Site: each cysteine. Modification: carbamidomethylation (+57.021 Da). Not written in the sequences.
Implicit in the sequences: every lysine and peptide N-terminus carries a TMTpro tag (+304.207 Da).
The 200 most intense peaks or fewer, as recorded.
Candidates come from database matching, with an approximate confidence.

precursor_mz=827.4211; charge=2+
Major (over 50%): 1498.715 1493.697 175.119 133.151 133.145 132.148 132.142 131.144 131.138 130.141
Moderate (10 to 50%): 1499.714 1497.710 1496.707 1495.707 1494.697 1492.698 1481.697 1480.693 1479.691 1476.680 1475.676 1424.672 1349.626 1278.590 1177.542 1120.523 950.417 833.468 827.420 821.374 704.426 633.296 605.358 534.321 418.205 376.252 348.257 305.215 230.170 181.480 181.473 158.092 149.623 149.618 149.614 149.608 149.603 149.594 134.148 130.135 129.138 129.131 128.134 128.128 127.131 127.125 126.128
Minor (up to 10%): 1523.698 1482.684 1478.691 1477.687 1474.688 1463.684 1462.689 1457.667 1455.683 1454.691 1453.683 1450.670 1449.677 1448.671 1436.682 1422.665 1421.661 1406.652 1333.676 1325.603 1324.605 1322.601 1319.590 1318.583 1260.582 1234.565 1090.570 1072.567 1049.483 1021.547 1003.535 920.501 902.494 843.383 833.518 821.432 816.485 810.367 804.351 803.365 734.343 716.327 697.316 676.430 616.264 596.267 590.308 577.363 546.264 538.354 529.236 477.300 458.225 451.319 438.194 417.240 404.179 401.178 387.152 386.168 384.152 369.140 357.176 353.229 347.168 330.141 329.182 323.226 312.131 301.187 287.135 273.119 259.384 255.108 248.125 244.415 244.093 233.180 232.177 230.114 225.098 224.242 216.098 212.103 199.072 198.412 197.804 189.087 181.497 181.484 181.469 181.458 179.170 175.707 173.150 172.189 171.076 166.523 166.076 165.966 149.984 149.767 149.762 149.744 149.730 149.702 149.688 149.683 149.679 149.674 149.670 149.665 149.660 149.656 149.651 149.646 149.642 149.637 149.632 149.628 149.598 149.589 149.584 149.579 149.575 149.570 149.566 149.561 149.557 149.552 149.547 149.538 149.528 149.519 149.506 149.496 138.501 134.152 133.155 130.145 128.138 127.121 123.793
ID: ATGAVESTSQAGDR, probability 99%
Modified residues: only the fixed ones | Formula: C60[13C]7H113N19[15N]2O27 | Monoisotopic mass: 1652.8290 Da | Precursor error: -0.8 ppm | Explained intensity: 59% | Backbone bonds with an ion: 12 of 13 | Neutral mass: 1652.828 Da | Order not shown by the fragments: G12-D13
Fragment assignments:
| m/z | ion |
|---|---|
| 175.119 | y1 |
| 347.168 | y3 |
| 418.205 | y4 |
| 546.264 | y5 |
| 633.296 | y6 |
| 734.343 | y7 |
| 821.374 | y8 |
| 950.417 | y9 |
| 1049.483 | y10 |
| 1120.523 | y11 |
| 1177.542 | y12 |
| 1278.590 | y13 |
| 376.252 | b1 |
| 477.300 | b2 |
| 534.321 | b3 |
| 605.358 | b4 |
| 704.426 | b5 |
| 833.468 | b6 |
| 920.501 | b7 |
| 1021.547 | b8 |
| 158.092 | y1-NH3 |
| 273.119 | y2-NH3 |
| 330.141 | y3-NH3 |
| 401.178 | y4-NH3 |
| 529.236 | y5-NH3 |
| 616.264 | y6-NH3 |
| 716.327 | y7-H2O |
| 803.365 | y8-H2O |
| 804.351 | y8-NH3 |
| 1260.582 | y13-H2O |
| 902.494 | b7-H2O |
| 1003.535 | b8-H2O |
| 1090.570 | b9-H2O |
| 1462.689 | b13-NH3 |
| 348.257 | a1 |
| 577.363 | a4 |
| 676.430 | a5 |
| 827.420 | p^2 |
| 212.103 | int(TGA-H2O) |
| 230.114 | int(TGA) |
| 244.093 | int(AGD) |
| 287.135 | int(SQA) |
| 329.182 | int(TGAV) |
| 357.176 | int(GAVE) |
| 404.179 | int(STSQ) |
| 305.215 | intact tag |
| 126.128 | reporter |
| 127.121 | reporter |
| 127.125 | reporter |
| 127.131 | reporter |
| 128.128 | reporter |
| 128.134 | reporter |
| 128.138 | reporter |
| 129.131 | reporter |
| 129.138 | reporter |
| 130.135 | reporter |
| 130.141 | reporter |
| 130.145 | reporter |
| 131.138 | reporter |
| 131.144 | reporter |
| 132.142 | reporter |
| 132.148 | reporter |
| 133.145 | reporter |
| 133.151 | reporter |
| 133.155 | reporter |
| 134.148 | reporter |
| 134.152 | reporter |
| 1463.684 | b13-NH3 13C |

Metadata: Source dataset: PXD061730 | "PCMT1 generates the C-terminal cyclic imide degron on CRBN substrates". The study's record names Homo sapiens and Mus musculus. Conditions of this sample: run type: fraction series; material: hippocampus; tmt channels: wild type and Crbn knockout mice (4 each); fraction: 7. The protein sample was treated with trypsin for digestion. Precursors were fragmented using HCD; instrument: Orbitrap Eclipse.